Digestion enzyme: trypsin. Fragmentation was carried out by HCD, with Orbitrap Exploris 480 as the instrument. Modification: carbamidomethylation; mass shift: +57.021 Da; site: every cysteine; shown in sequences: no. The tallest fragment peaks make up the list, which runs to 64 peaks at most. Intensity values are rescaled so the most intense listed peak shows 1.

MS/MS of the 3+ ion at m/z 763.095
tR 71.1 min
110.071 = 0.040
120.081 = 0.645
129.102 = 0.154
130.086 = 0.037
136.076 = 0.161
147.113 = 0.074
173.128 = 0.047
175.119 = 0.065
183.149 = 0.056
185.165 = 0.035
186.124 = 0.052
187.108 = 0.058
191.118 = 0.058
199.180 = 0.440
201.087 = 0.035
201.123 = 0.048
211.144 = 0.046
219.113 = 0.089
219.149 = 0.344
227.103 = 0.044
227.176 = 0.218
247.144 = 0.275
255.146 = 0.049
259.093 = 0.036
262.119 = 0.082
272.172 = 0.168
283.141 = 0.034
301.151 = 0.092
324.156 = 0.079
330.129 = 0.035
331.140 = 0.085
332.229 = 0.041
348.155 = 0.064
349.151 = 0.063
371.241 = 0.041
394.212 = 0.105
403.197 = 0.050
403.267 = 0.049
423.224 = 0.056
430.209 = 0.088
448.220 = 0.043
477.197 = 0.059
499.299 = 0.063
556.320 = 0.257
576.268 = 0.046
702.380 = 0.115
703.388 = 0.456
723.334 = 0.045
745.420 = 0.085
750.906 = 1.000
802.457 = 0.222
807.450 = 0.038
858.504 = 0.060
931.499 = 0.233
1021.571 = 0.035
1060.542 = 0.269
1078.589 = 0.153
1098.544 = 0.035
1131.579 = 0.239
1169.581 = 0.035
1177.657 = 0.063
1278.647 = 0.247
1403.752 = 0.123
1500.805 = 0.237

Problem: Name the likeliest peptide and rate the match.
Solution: LIFNSVIPPEVGYINEVAGKK
Est. probability: 99%
Other candidates: none found

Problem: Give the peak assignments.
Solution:
750.906,y14++
120.081,imm F
199.180,a2
1500.805,y14
227.176,b2
136.076,imm Y
129.102,y1-H2O
1078.589,y10
1403.752,y13
702.380,y13++
301.151,int(NSV)
745.420,y7
331.140,int(FNS-H2O)
262.119,int(FN)
324.156,int(PPE)
147.113,y1
349.151,int(FNS)
1177.657,y11
858.504,y8
187.108,int(SV)
183.149,int(IP-CO)
423.224,int(PPEV)
186.124,int(GK)
403.267,y4
211.144,int(IP)
227.103,int(PE)
448.220,int(FNSV)
332.229,y3
807.450,y15++
130.086,y1-NH3
1021.571,y9
283.141,int(NSV-H2O)
Further peaks fit a co-eluting peptide: FVFAEEVFGGAVPR, 2+, precursor 762.90. Ions: y1 175.119, b2 247.144, y2 272.172, y3 371.241, b3 394.212, y5 499.299, y6 556.320, y7 703.388, b6 723.334, y8 802.457, y9 931.499, y10 1060.542, y11 1131.579, y12 1278.647